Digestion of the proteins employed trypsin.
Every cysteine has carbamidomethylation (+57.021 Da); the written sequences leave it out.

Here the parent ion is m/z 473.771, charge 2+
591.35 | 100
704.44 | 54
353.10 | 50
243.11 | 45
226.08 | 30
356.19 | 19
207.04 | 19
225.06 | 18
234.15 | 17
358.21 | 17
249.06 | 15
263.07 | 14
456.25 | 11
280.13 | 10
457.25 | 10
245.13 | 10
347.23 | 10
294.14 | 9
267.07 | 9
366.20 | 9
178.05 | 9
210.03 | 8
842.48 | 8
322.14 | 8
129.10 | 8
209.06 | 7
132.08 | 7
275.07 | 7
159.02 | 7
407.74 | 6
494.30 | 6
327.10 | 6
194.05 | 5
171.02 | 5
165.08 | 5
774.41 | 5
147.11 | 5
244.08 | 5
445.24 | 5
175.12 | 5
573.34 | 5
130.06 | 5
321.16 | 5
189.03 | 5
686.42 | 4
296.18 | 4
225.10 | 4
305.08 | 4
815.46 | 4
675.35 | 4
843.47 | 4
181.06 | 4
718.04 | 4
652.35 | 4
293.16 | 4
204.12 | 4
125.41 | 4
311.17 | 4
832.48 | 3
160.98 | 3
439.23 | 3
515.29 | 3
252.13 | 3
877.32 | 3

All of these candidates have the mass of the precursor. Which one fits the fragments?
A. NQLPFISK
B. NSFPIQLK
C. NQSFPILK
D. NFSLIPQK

A - NQLPFISK. Number of matched b and y ions: 10 for A, 2 for B, 4 for C and 2 for D.

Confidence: 0.99
What each peak is:
| m/z | ion |
|---|---|
| 147.11 | y(1) |
| 234.15 | y(2) |
| 347.23 | y(3) |
| 494.30 | y(4) |
| 591.35 | y(5) |
| 296.18 | y(5)++ |
| 704.44 | y(6) |
| 832.48 | y(7) |
| 243.11 | b(2) |
| 356.19 | b(3) |
| 129.10 | y(1)-H2O |
| 573.34 | y(5)-H2O |
| 686.42 | y(6)-H2O |
| 815.46 | y(7)-NH3 |
| 407.74 | y(7)-H2O++ |
| 225.10 | b(2)-H2O |
| 226.08 | b(2)-NH3 |
| 245.13 | internal-PF |
| 358.21 | internal-LPF |
| 445.24 | internal-PFIS |